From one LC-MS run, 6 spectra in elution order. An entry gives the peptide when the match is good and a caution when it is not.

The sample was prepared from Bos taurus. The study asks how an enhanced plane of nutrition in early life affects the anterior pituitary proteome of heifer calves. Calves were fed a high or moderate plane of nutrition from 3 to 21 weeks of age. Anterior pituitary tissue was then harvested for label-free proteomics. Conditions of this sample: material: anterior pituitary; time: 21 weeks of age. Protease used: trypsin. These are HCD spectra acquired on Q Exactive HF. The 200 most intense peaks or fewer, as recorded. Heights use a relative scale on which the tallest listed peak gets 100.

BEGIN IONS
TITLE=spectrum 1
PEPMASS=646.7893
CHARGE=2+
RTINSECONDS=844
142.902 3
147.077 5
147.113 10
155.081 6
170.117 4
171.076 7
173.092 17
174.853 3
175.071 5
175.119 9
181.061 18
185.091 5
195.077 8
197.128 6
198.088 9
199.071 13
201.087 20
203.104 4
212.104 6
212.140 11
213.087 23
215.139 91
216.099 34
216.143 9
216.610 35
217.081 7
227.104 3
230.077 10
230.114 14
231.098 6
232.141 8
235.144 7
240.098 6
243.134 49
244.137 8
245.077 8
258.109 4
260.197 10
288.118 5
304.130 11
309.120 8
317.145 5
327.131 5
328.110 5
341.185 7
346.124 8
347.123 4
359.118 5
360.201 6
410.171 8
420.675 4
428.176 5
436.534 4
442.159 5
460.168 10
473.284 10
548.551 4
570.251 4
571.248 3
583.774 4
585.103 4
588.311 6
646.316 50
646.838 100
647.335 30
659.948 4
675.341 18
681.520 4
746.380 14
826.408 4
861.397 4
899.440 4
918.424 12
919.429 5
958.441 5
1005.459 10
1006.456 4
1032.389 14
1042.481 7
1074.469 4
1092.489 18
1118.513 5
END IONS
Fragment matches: 175.119 y1, 232.141 y2, 360.201 y3, 473.284 y4, 588.311 y5, 675.341 y6, 746.380 y7, 861.397 y8, 217.081 b2, 199.071 b2-H2O
Best match: ESSGADASDLQGR (0.90)
Modified residues: none
Molecular formula: C49H81N17O24
Backbone bonds with an ion: 9 of 12
From protein: Periplakin (PPL, F1N2K8)
Cleavage: one end was not made by the enzyme

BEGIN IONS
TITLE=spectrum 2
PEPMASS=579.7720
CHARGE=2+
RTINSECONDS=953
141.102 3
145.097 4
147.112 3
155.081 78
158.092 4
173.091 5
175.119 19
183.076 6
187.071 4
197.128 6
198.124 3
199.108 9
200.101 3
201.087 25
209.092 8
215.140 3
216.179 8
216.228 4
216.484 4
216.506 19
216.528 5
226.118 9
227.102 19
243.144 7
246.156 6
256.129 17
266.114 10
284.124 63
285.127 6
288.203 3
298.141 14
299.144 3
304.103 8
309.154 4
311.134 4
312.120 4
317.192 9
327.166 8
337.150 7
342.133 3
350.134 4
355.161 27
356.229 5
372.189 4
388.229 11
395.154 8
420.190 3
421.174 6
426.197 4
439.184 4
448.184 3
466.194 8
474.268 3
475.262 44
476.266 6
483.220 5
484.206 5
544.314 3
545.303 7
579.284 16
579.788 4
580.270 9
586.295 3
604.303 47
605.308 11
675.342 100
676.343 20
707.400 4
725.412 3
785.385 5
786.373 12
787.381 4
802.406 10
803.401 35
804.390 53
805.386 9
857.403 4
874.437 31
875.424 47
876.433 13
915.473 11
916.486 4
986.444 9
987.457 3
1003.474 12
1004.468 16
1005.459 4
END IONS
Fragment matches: 175.119 y1, 246.156 y2, 317.192 y3, 388.229 y4, 475.262 y5, 604.303 y6, 675.342 y7, 804.390 y8, 875.424 y9, 1004.468 y10, 155.081 b2, 284.124 b3, 355.161 b4, 484.206 b5, 158.092 y1-NH3, 586.295 y6-H2O, 786.373 y8-H2O, 857.403 y9-H2O, 986.444 y10-H2O, 266.114 b3-H2O, 337.150 b4-H2O, 466.194 b5-H2O, 256.129 a3, 327.166 a4, 173.091 internal EA-CO, 183.076 internal EA-H2O, 199.108 internal PE-CO, 201.087 internal EA, 209.092 internal PE-H2O, 227.102 internal PE, 298.141 internal PEA, 285.127 b3 isotope, 299.144 internal PEA isotope, 476.266 y5 isotope, 605.308 y6 isotope, 676.343 y7 isotope, 787.381 y8-H2O isotope, 805.386 y8 isotope, 876.433 y9 isotope
Best match: GPEAQ[+0.9840]AESAAAR (0.99)
Modified residues: deamidation on Q5
Molecular formula: C46H75N15O20
Backbone bonds with an ion: 10 of 11
From protein: Pro-opiomelanocortin (POMC, P01190)

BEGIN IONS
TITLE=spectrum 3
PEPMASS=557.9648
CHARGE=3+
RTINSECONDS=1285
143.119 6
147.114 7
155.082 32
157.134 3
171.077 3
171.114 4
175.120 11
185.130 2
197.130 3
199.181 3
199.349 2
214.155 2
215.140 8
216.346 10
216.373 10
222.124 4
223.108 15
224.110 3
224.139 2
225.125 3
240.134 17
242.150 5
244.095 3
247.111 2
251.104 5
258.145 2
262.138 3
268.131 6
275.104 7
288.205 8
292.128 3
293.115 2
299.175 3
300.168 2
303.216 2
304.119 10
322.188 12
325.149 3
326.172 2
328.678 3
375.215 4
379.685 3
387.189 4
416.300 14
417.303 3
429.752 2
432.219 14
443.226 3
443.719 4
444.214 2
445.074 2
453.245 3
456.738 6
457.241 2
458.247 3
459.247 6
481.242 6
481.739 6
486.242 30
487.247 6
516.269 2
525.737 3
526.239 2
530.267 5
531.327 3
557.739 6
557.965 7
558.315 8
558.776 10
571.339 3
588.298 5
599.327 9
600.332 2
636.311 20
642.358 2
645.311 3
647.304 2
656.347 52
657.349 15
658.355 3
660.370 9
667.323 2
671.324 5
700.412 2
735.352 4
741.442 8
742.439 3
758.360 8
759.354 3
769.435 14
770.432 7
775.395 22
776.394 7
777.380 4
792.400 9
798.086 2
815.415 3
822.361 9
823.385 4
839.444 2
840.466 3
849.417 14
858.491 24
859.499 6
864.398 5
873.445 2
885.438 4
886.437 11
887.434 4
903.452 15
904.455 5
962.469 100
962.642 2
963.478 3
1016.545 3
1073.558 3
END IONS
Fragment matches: 147.114 y1, 303.216 y2, 416.300 y3, 531.327 y4, 660.370 y5, 775.395 y6, 903.452 y7, 1016.545 y8, 1073.558 y9, 486.242 b4, 599.327 b5, 300.168 b5++, 656.347 b6, 328.678 b6++, 769.435 b7, 642.358 y5-H2O, 758.360 y6-NH3, 379.685 y6-NH3++, 885.438 y7-H2O, 886.437 y7-NH3, 443.226 y7-H2O++, 443.719 y7-NH3++, 458.247 a4, 741.442 a7, 557.965 prec+++, 417.303 y3 isotope, 487.247 b4 isotope, 600.332 b5 isotope, 657.349 b6 isotope, 658.355 b6 2nd isotope, 742.439 a7 isotope, 770.432 b7 isotope, 776.394 y6 isotope, 887.434 y7-NH3 isotope, 904.455 y7 isotope
Best match: [+57.0215]-RSGQLGLQDEDLRK (0.65)

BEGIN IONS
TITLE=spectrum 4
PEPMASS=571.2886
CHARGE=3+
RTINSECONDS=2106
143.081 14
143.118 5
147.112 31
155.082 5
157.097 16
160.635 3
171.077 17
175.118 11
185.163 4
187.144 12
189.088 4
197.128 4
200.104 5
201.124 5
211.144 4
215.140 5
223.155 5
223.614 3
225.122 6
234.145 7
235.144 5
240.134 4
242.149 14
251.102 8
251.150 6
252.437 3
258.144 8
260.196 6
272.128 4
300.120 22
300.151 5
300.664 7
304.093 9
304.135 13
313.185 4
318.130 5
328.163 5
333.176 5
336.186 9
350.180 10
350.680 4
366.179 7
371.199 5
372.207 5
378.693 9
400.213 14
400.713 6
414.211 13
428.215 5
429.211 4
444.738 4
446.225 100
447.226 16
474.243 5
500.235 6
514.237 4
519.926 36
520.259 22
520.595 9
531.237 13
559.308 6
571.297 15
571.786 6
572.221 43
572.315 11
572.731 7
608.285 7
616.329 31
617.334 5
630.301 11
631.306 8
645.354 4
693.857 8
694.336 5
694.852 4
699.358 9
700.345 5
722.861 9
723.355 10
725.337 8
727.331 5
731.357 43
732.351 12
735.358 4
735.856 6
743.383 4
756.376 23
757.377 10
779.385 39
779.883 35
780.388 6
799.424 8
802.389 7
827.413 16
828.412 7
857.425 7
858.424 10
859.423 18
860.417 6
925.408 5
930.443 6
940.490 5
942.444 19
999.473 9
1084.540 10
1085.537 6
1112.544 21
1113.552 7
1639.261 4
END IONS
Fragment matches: 147.112 y1, 234.145 y2, 371.199 y3, 531.237 y4, 630.301 y5, 743.383 y6, 857.425 y7, 429.211 y7++, 735.358 y13++, 242.149 b2, 313.185 b3, 225.122 b2-NH3, 631.306 y5 isotope, 735.856 y13++ isotope, 858.424 y7 isotope
Best match: LQAQQDAVNIVC[+57.0215]HSK as its M+1 isotope (0.90)
Modified residues: carbamidomethylation on C12
Molecular formula: C71H119N23O24S
Backbone bonds with an ion: 9 of 14

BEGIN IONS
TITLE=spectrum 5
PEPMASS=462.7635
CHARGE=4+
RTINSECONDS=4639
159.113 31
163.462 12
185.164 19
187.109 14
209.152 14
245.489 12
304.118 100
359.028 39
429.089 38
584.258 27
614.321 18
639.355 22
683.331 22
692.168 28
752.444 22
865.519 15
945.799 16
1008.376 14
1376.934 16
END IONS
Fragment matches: 159.113 y3++, 639.355 y6, 752.444 y7, 865.519 y8, 584.258 b6, 683.331 b7
Best match: GHQGFGVLSVILANHAVK as its M+1 isotope (0.90)
Modified residues: none
Molecular formula: C84H135N25O22
Backbone bonds with an ion: 6 of 17
From protein: Ubiquitin protein ligase E3 component n-recognin 4 (UBR4, A0AAA9TU63)

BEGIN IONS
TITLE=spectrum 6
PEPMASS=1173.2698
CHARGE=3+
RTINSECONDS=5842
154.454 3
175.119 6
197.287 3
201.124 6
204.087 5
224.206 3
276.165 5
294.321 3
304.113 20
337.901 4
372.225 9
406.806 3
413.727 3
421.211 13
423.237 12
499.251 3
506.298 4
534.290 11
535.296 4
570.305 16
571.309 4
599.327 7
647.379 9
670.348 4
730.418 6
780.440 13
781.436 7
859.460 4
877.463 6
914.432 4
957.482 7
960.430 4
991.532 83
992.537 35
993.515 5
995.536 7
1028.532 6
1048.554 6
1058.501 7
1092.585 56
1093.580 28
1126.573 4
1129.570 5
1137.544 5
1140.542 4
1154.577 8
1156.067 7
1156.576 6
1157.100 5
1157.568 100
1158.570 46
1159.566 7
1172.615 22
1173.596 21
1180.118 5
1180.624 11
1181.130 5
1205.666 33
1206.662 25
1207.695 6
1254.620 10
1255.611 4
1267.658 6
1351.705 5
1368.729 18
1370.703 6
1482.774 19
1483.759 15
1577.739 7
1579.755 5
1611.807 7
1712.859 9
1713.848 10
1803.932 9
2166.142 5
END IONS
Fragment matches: 175.119 y1, 276.165 y2, 423.237 y3, 570.305 y4, 780.440 y6, 991.532 y8, 1092.585 y9, 1205.666 y10, 1368.729 y11, 1482.774 y12, 1611.807 y13, 1712.859 y14, 1180.118 y20++, 599.327 b5, 957.482 b8, 1028.532 b9, 1157.568 b10, 1254.620 b11, 1803.932 b16, 1156.067 b20++, 877.463 y7-NH3, 1351.705 y11-NH3, 1140.542 b10-NH3, 1129.570 a10, 534.290 internal PPPEL, 647.379 internal PPPELL, 535.296 internal PPPEL isotope, 571.309 y4 isotope, 781.436 y6 isotope, 992.537 y8 isotope, 1093.580 y9 isotope, 1156.576 b20++ isotope, 1158.570 b10 isotope, 1159.566 b10 2nd isotope, 1180.624 y20++ isotope, 1181.130 y20++ 2nd isotope, 1206.662 y10 isotope
Best match: VNTQRPFNAEPPPELLTENYITPNPIFFTR as its M+2 isotope (0.99)
Modified residues: none
Molecular formula: C162H243N41O47
Backbone bonds with an ion: 17 of 29
From protein: Sulfite oxidase, mitochondrial (SUOX, Q3MHX0)